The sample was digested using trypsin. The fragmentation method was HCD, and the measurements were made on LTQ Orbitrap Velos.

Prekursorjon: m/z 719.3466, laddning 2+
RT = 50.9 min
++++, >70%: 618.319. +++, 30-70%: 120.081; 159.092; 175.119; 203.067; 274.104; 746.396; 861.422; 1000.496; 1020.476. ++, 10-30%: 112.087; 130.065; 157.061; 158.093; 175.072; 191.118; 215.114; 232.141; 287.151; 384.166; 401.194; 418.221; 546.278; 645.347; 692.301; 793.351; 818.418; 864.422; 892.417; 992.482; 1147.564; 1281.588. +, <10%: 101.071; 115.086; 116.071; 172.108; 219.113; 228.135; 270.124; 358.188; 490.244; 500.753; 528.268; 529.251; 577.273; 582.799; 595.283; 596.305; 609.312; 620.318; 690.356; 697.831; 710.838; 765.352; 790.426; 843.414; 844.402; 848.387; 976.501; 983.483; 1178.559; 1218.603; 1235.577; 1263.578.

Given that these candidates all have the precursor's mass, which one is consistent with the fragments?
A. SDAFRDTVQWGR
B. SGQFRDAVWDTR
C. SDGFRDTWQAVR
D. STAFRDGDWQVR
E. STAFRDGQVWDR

A, peptide SDAFRDTVQWGR. Ion types: b and y; matched: 17 for A, 4 for B, 4 for C, 3 for D and 3 for E.

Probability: 0.99
Labelled peaks:
- y1, 175.119
- y2, 232.141
- y3, 418.221
- y4, 546.278
- y5, 645.347
- y6, 746.396
- y7, 861.422
- y9(2+), 582.799
- y10(2+), 618.319
- b2, 203.067
- b3, 274.104
- b5, 577.273
- b6, 692.301
- b7, 793.351
- b8, 892.417
- b9, 1020.476
- b11, 1263.578
- y1-NH3, 158.093
- y2-NH3, 215.114
- y3-NH3, 401.194
- y4-H2O, 528.268
- y4-NH3, 529.251
- y7-H2O, 843.414
- y7-NH3, 844.402
- y8-NH3, 1000.496
- y8-NH3(2+), 500.753
- y9-NH3, 1147.564
- y10-NH3, 1218.603
- y10-H2O(2+), 609.312
- a2, 175.072
- a7, 765.352
- a8, 864.422
- a9, 992.482
- a11, 1235.577
- precursor-NH3(2+), 710.838
- int(AF-CO), 191.118
- int(AF), 219.113
- int(VQ), 228.135
- int(DAFR), 490.244
- imm(Q), 101.071
- imm(R-NH3), 112.087
- imm(F), 120.081
- imm(W), 159.092